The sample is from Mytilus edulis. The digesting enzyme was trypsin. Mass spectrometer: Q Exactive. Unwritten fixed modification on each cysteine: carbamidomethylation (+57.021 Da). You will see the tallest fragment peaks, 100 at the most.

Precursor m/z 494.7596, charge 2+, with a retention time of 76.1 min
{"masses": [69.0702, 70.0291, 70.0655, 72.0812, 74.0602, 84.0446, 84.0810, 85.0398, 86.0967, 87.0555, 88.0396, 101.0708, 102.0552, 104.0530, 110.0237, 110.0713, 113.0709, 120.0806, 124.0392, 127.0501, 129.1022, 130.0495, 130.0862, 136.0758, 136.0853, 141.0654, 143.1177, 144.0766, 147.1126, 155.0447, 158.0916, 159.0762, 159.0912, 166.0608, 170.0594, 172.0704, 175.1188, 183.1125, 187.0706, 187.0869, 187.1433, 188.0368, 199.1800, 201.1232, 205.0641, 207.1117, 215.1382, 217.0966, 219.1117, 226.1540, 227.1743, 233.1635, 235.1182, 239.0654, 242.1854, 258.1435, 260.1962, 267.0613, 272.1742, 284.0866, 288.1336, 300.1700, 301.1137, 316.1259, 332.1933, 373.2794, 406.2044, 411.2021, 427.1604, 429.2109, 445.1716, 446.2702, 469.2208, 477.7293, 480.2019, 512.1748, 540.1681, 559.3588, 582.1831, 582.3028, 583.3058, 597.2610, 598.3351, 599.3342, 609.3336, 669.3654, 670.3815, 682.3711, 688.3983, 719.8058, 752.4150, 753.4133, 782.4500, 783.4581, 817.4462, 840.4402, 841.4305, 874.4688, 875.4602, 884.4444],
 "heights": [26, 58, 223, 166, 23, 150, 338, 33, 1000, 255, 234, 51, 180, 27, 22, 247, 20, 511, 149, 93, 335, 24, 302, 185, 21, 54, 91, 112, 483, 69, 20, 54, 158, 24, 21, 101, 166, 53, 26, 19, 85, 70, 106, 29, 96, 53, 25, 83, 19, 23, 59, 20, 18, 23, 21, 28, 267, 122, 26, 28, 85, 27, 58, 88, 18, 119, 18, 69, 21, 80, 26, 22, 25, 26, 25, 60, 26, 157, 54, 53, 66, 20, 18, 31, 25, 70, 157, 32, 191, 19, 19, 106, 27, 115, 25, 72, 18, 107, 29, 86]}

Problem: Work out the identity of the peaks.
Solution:
ion	m/z
y1	147.1126
y2	260.1962
y3	373.2794
y4	559.3588
y5	688.3983
y6	817.4462
y7	874.4688
b2	172.0704
b3	301.1137
y1-H2O	129.1022
y1-NH3	130.0862
y2-H2O	242.1854
b2-NH3	155.0447
b3-NH3	284.0866
a1	87.0555
a2	144.0766
EWL-H2O internal	411.2021
EEW-H2O internal	427.1604
EWL internal	429.2109
EEW internal	445.1716
imm. E-H2O	84.0446
imm. K-NH3	84.0810
imm. L/I	86.0967
imm. E	102.0552
imm. W	159.0912

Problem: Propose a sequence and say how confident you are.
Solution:
1) NGEEWLIK - 0.99

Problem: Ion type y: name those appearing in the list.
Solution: y1, y2, y3, y4, y5, y6 and y7.

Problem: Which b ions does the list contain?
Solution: b2 and b3.